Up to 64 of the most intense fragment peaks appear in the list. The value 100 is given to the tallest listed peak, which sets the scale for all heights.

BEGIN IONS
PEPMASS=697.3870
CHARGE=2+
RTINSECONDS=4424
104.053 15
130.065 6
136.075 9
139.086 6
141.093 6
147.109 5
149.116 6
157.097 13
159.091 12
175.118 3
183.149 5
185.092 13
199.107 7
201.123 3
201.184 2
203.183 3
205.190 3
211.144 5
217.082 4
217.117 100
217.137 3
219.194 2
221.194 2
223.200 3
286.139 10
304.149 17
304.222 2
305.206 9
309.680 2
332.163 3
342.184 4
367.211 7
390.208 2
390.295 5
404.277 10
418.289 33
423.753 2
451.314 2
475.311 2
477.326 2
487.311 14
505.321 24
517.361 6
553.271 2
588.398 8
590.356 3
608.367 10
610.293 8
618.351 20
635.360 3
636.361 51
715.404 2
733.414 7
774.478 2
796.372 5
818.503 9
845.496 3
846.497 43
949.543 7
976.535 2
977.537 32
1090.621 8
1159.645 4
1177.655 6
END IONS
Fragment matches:
217.117: y(2)
636.361: b(3)
846.497: b(5)
418.289: b(1)
977.537: b(6)
505.321: b(2)
618.351: b(3)-H2O
304.149: y(3)
104.053: imm M
487.311: b(2)-H2O
157.097: internal-SP-CO
185.092: internal-SP
608.367: a(3)
286.139: y(3)-H2O
818.503: a(5)
1090.621: b(7)
199.107: y(2)-H2O
733.414: b(4)
949.543: a(6)
1177.655: b(8)
390.295: a(1)
211.144: internal-PI
183.149: internal-PI-CO
1159.645: b(8)-H2O
342.184: internal-MPI
201.123: internal-IS
332.163: internal-MIS
715.404: b(4)-H2O
477.326: a(2)
Putative peptide: [+304.2054]-LSMPIMISPT
Estimated confidence: likely
Other contenders: [+304.2054]-ISMPIMISPT - long shot
Neutral mass: 1392.759 Da

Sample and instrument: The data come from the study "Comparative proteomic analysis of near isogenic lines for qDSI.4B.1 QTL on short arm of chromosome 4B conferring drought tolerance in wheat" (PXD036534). The sample analysed here came from Triticum aestivum. Recorded for this sample: strain: near-isogenic line pair qDSI.4B.1-8; material: flag leaf; time: 7 days after anthesis; fraction: 8. Proteins were cut into peptides with trypsin. Instrument used: Q Exactive HF.